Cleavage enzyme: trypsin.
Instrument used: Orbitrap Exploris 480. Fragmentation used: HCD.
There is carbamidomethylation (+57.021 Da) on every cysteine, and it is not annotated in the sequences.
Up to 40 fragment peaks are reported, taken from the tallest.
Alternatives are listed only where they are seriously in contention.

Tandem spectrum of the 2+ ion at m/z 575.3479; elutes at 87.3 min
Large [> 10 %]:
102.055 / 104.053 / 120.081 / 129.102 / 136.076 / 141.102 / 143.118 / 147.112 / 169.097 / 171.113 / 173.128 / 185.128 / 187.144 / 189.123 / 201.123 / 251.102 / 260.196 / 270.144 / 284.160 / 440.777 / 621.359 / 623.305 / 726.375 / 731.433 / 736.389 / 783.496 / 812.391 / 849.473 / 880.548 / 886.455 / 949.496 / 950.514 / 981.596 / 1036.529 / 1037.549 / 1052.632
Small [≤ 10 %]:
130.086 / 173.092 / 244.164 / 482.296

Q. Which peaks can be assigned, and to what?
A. 147.112 y1 | 260.196 y2 | 783.496 y7 | 880.548 y8 | 440.777 y8^2+ | 981.596 y9 | 1052.632 y10 | 169.097 b2 | 270.144 b3 | 129.102 y1-H2O | 130.086 y1-NH3 | 482.296 y9-H2O^2+ | 141.102 a2 | 173.092 int. AT | 621.359 int. PPVLVD

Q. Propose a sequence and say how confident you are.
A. PATPPVLVDIK
Conf.: confident
Likely co-fragmented peptide: ISTLLDM[+15.9949]TLK/2 at m/z 575.82, with 201.123 b2 | 623.305 y5 | 736.389 y6 | 849.473 y7 | 950.514 y8 | 1037.549 y9